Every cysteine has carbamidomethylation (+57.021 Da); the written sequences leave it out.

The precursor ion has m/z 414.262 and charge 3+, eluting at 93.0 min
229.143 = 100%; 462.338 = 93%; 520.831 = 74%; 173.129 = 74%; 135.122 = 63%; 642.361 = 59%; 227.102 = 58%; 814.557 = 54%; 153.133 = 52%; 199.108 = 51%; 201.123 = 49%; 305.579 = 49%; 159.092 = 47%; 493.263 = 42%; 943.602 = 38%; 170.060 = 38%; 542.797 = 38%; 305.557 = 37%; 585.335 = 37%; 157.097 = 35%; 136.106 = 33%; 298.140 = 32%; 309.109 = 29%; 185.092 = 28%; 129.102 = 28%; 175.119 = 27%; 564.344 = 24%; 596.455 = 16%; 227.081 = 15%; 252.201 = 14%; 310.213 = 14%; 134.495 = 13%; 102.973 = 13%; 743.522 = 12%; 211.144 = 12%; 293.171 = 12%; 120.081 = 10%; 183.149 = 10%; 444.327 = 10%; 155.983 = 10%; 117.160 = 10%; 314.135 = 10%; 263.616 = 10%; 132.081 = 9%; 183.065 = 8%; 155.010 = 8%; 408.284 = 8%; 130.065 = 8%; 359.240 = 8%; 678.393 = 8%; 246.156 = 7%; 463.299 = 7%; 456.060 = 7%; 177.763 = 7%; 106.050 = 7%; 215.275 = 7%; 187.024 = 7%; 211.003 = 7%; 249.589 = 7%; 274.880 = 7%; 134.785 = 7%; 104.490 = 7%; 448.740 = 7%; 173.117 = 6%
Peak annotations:
153.133 y1
252.201 y2
183.149 y3(2+)
462.338 y4
596.455 y5
743.522 y6
814.557 y7
943.602 y8
520.831 y9(2+)
564.344 y10(2+)
201.123 b2
135.122 y1-H2O
136.106 y1-NH3
444.327 y4-H2O
463.299 y8-H2O(2+)
173.129 a2
298.140 internal-PEA
310.213 internal-PLV
314.135 internal-SPE
120.081 imm F
Top hit: ISPEAFK[Label:13C(6)]PLVK[Label:13C(6)]
Estimated probability: 99%
PTMs: a heavy SILAC label on K7 and a heavy SILAC label on K11 | Intensity explained: 42% | From protein: Decorin (Dcn, P28654) | Taxon: Mus musculus | Neutral mass: 1239.764 Da

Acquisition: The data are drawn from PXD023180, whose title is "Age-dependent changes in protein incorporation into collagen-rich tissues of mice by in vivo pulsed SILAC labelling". The biological source of the sample is Mus musculus. Recorded for this sample: treatment: pulsed SILAC heavy lysine diet. Peptides were generated by digestion with trypsin. Method used for fragmentation: HCD.